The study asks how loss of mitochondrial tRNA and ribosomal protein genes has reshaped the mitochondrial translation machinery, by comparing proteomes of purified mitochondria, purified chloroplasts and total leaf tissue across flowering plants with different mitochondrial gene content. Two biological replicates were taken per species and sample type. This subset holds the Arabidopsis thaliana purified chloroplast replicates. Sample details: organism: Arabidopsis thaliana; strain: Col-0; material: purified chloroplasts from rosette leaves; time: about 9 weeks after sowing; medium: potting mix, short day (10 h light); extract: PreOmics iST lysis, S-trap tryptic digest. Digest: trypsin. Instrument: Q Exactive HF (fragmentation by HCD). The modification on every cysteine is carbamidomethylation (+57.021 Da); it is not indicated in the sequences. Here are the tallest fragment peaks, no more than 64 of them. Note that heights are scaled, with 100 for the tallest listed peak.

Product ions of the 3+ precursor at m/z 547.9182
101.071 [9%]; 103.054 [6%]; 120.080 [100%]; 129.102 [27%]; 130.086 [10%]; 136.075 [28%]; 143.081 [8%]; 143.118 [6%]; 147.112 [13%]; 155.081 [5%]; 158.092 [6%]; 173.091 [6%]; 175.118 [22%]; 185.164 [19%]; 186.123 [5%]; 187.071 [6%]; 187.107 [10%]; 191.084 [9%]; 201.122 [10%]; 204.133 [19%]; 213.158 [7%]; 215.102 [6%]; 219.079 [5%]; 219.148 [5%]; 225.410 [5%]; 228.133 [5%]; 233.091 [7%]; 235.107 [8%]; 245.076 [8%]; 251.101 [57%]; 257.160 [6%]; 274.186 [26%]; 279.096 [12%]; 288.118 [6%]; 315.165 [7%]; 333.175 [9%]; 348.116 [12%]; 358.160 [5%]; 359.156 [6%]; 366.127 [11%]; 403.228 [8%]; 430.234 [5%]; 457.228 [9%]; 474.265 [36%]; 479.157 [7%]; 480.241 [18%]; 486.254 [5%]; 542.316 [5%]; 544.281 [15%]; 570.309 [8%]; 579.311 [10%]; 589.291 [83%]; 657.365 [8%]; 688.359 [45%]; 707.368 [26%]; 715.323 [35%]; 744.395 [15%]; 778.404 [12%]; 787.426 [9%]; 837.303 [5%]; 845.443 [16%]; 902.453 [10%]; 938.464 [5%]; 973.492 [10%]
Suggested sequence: DYSMATADVVDAEVR, probability 99%
PTMs: none; Error: -1.5 ppm; Backbone bonds with an ion: 11 of 14; Measured neutral mass: 1640.733 Da
Annotation: 136.075 (Y immonium), 155.081 (internal AT-H2O), 158.092 (y1-NH3), 173.091 (internal AT), 175.118 (y1), 187.071 (internal AD), 187.107 (internal DV-CO), 191.084 (internal SM-CO), 215.102 (internal DV), 219.079 (internal SM), 251.101 (a2), 257.160 (y2-NH3), 274.186 (y2), 279.096 (b2), 288.118 (internal TAD), 348.116 (b3-H2O), 359.156 (internal ATAD), 366.127 (b3), 403.228 (y3), 474.265 (y4), 479.157 (b4-H2O), 589.291 (y5), 688.359 (y6), 787.426 (y7), 837.303 (b8-H2O), 902.453 (y8), 973.492 (y9)